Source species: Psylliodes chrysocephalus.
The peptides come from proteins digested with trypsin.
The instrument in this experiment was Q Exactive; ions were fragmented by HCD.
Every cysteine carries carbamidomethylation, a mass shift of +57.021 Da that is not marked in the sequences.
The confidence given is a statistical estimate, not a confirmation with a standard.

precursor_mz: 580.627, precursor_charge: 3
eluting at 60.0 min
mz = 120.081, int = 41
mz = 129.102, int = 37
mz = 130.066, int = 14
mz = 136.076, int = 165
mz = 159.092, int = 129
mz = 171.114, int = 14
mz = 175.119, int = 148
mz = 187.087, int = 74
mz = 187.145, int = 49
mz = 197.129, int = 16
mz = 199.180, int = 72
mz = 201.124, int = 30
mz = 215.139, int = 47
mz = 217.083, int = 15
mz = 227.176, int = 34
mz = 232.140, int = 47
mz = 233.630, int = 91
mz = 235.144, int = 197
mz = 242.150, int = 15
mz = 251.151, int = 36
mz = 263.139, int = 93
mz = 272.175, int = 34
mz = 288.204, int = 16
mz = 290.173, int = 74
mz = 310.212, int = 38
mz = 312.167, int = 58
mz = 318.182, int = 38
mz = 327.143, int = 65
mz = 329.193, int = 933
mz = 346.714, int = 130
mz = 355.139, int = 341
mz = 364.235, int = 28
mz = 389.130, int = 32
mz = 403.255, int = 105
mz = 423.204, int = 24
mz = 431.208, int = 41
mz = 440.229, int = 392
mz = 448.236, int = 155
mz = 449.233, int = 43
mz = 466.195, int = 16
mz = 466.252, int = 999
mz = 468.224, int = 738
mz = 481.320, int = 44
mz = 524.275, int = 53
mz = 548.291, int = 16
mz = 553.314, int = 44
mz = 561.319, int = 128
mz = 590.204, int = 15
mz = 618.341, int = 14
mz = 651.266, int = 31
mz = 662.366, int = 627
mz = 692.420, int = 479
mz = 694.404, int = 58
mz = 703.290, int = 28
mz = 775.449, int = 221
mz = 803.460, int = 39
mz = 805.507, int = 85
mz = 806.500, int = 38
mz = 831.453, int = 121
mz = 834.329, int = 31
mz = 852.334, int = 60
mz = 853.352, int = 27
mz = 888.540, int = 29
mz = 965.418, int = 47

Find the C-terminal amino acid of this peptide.
The residue is arginine (R).

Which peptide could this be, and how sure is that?
* YVTDGDSNLITLCIR (confidence 0.99)

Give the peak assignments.
136.076 -> imm(Y); 175.119 -> y1; 235.144 -> a2; 263.139 -> b2; 288.204 -> y2; 389.130 -> internal-TDGD; 431.208 -> y3-NH3; 448.236 -> y3; 561.319 -> y4; 651.266 -> b6; 662.366 -> y5; 775.449 -> y6; 834.329 -> b8-H2O; 852.334 -> b8; 888.540 -> y7; 965.418 -> b9

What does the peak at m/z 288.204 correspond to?
Peak m/z 288.204 -> y2: the last 2 residues (IR), charge 1+.

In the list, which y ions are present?
y1, y2, y3, y4, y5, y6 and y7.

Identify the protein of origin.
non-specific serine/threonine protein kinase (PSYICH_LOCUS4557, A0A9P0CR31), residues 1510 to 1524.